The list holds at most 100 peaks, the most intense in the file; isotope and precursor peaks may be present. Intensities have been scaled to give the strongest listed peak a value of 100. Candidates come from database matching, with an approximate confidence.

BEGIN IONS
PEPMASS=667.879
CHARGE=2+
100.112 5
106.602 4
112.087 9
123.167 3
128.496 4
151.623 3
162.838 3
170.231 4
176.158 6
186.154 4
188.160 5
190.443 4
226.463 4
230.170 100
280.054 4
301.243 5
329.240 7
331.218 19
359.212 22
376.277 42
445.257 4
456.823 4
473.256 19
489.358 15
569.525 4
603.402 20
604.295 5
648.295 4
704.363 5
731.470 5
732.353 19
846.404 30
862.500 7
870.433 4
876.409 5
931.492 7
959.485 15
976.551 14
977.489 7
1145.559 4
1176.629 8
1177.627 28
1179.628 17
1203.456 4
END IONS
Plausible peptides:
1. [TMT6plex]-ENMQNIK[TMT6plex] (0.99)
PTMs: a TMT 6/10/11-plex tag on the N-terminus and a TMT 6/10/11-plex tag on K7
Intensity explained: 68%
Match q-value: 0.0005
Protein: Serine/threonine-protein kinase RIO2 (RIOK2, Q9BVS4)
Protein positions: 535-541
Neutral mass: 1333.743 Da
Peak annotations:
tag ion: 230.17
a1+: 331.22
b1+: 359.21
y1+: 376.28
a2+: 445.26
b2+: 473.26
y2+: 489.36
y3+: 603.40
b3+: 604.30
a4+: 704.36
y4+: 731.47
b4+: 732.35
b5+: 846.40
y5+: 862.50
a6+: 931.49
b6+: 959.49
y6+: 976.55

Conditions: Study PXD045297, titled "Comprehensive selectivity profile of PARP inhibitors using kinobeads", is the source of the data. Organism: Homo sapiens. Sample details: material: lysate mix of HEK293, K-562, HepG2 cells and placenta; method: kinobeads pull-down, TMT labelled. Peptides were generated by digestion with trypsin.